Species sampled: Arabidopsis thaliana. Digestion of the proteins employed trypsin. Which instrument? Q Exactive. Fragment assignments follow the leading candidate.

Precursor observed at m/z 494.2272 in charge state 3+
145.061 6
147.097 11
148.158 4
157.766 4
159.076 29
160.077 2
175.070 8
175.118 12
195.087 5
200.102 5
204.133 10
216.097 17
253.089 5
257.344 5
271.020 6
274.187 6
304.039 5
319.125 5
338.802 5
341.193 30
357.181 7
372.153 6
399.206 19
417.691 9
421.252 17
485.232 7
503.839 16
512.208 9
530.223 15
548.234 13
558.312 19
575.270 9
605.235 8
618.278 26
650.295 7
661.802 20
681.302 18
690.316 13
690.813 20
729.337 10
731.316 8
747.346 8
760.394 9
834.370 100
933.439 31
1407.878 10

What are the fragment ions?
internal GS (145.061), b_2 (159.076), b_2 13C (160.077), internal SS (175.070), internal HG (195.087), y_2 (204.133), internal SQ (216.097), internal GSSS (319.125), y_3 (341.193), y_7(2+) (417.691), b_6-18 (530.223), b_6 (548.234), y_11(2+) (618.278), y_12(2+) (661.802), y_13-18(2+) (681.302), y_13(2+) (690.316), y_13(2+) 13C (690.813), y_6-18 (729.337), y_6 (747.346), y_7 (834.370), y_8 (933.439)

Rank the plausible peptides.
{"TGSSSQVSQYDHGK": 0.99}